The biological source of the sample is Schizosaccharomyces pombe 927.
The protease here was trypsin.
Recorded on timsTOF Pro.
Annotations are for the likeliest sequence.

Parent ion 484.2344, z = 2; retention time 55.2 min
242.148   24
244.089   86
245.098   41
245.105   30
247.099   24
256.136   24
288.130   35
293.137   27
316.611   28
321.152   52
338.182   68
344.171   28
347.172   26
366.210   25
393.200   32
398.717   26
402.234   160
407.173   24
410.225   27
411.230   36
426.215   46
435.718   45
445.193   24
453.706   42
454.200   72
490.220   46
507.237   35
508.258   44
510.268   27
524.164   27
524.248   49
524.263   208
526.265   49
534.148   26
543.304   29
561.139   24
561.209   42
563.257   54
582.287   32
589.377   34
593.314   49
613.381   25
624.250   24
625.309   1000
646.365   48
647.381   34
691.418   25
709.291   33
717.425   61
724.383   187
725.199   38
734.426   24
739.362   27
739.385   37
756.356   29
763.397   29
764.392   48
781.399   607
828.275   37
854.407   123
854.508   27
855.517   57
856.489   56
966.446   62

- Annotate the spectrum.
  338.182 is y2 +YR, 524.263 is y3 +W, 625.309 is y4 +T, 724.383 is y5 +V, 781.399 is y6 +G, 507.237 is y3-NH3

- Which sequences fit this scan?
  DAGVTWYR
Estimated probability: 99%